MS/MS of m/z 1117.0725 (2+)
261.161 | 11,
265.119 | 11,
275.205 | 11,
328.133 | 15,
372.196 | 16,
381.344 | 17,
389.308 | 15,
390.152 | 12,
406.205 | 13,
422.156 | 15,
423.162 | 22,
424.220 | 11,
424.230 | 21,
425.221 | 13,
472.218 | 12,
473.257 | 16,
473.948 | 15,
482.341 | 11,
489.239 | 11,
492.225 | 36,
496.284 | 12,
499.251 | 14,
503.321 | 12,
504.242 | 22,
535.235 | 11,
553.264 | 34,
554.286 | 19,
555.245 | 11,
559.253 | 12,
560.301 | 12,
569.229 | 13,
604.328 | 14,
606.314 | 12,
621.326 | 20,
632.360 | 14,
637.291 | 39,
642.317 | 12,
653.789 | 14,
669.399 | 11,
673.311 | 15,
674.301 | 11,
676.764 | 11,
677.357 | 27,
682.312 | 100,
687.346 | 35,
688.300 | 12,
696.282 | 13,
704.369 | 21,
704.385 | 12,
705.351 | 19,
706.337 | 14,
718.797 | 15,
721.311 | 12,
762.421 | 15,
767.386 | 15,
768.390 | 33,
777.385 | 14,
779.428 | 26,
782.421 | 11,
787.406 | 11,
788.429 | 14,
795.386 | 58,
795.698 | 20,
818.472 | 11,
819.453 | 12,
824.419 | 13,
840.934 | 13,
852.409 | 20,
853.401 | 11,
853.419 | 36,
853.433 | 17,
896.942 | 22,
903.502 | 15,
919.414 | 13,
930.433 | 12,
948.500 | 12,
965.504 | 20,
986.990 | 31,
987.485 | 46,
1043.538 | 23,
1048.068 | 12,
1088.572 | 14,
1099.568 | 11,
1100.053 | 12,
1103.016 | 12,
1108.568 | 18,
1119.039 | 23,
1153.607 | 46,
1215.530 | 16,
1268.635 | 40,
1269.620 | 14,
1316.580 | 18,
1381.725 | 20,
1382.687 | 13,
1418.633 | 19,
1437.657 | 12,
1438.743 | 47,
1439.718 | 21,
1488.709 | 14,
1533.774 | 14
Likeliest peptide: FLYEELGLDSTSVFEDLKK - near certain, 99%
PTMs: none | Chemical formula: C103H157N21O34 | Bond coverage: 13 of 18 | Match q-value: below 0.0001 | From protein: Prolyl endopeptidase-like (PREPL, Q4J6C6) | Protein positions: 705-723 | Taxon: Homo sapiens | Neutral mass: 2232.130 Da
Peak annotations:
| m/z | ion |
|---|---|
| 275.205 | y(2) |
| 503.321 | y(4) |
| 632.360 | y(5) |
| 779.428 | y(6) |
| 1153.607 | y(10) |
| 1268.635 | y(11) |
| 1381.725 | y(12) |
| 1438.743 | y(13) |
| 840.934 | y(15)²⁺ |
| 986.990 | y(17)²⁺ |
| 1043.538 | y(18)²⁺ |
| 261.161 | b(2) |
| 424.220 | b(3) |
| 553.264 | b(4) |
| 682.312 | b(5) |
| 795.386 | b(6) |
| 852.409 | b(7) |
| 965.504 | b(8) |
| 948.500 | y(8)-NH3 |
| 896.942 | y(16)-NH3²⁺ |
| 406.205 | b(3)-H2O |
| 777.385 | b(6)-H2O |
| 824.419 | a(7) |
| 1108.568 | precursor-NH3²⁺ |
| 422.156 | int YEE |
| 987.485 | y(17)²⁺ isotope |

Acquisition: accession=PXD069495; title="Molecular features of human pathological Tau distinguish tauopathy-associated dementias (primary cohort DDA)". Source organism: Homo sapiens. The sample: material: cerebral cortex; clinical group: chronic traumatic encephalopathy; extract: sarkosyl-insoluble fraction. The peptides come from proteins digested with trypsin. Mass spectrometer: timsTOF Pro.